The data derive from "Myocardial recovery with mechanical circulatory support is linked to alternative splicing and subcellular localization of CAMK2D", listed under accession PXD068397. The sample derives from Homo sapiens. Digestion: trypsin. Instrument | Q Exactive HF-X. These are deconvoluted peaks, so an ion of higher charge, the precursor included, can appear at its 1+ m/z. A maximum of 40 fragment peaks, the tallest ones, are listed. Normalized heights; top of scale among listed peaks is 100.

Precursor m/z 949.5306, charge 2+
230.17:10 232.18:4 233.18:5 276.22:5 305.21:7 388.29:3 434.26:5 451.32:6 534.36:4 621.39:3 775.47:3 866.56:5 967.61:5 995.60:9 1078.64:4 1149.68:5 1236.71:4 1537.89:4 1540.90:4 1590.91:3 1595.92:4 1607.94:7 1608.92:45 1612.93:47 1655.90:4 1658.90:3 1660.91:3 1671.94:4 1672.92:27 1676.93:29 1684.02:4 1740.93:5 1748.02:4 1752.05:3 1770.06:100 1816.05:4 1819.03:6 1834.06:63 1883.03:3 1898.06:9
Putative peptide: (tmtpro)-EK(tmtpro)EM(ox)ASM(ox)K(tmtpro) - highly likely
PTMs: a TMTpro tag on the N-terminus, a TMTpro tag on K2, oxidation on M4, oxidation on M7 and a TMTpro tag on K8 | Chemical formula: C62[13C]21H143N13[15N]6O25S2 | Calculated monoisotopic mass: 1897.0471 Da | Precursor error: -0.2 ppm | Matched intensity: 14% | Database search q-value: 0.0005 | Neutral mass: 1897.047 Da | Stretches of unproven order: M4-M7
Identified fragments: 305.21 tag ion; 434.26 b(1); 451.32 y(1); 534.36 y(2)-CH4SO; 621.39 y(3)-CH4SO; 866.56 b(2); 967.61 a(3); 995.60 b(3); 1078.64 b(4)-CH4SO; 1149.68 b(5)-CH4SO; 1236.71 b(6)-CH4SO; 1898.06 p